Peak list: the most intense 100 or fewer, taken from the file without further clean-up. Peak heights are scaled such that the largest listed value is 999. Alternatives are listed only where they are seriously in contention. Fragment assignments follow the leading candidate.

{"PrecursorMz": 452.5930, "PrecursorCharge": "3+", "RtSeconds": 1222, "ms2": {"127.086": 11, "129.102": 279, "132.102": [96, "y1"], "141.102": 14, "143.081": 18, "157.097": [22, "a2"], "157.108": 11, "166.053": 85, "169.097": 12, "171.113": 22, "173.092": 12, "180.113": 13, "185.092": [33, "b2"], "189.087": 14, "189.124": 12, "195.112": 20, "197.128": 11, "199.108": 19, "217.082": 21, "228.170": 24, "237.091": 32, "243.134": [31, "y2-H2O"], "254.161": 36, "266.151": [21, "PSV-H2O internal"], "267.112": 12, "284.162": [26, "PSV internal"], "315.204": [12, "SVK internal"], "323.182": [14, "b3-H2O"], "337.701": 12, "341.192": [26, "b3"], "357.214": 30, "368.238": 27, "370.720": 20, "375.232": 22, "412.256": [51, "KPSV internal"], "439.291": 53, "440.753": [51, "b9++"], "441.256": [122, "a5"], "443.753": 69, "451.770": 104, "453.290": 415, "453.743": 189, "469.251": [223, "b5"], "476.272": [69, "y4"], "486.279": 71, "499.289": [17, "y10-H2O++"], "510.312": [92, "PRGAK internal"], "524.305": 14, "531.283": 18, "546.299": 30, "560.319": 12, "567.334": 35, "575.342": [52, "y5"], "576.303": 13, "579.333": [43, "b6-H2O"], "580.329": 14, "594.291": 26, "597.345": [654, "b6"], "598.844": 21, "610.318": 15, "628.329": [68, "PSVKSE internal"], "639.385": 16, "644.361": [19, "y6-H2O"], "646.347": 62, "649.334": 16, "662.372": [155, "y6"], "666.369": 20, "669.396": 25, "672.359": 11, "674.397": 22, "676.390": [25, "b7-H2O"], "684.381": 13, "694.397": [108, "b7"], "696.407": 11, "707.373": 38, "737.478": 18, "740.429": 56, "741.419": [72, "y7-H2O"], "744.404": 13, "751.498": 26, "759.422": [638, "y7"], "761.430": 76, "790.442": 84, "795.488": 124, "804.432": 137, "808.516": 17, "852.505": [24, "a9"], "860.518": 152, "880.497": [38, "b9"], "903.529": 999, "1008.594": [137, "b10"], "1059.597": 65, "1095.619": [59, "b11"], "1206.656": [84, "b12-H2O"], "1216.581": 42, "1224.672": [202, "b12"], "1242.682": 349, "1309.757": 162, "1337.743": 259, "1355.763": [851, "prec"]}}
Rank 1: SPRGAKPSVKSEL - 99%
Modified residues: none
Elemental formula: C58H102N18O19
Error: +0.2 ppm
Matched intensity: 47%
Bond coverage: 10 of 12
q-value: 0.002
Source protein: Adenomatous polyposis coli protein (APC, P25054)
Position in protein: 2270-2282
Species: Homo sapiens
Measured neutral mass: 1354.757 Da
Order taken from the database: S1-P2, G4-A5

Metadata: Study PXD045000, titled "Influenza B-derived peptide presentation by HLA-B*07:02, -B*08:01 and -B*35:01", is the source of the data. The material is from Homo sapiens. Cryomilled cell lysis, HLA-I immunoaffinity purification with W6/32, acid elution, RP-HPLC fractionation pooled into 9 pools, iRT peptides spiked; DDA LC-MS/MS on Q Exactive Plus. Sample details: strain: C1R.B*07:02; material: B-lymphoblastoid cells; genotype: transfected with HLA-B*07:02; treatment: uninfected; extract: HLA class I peptides immunopurified with W6/32 antibody; fraction: pool 9. Prep note: protease digestion skipped.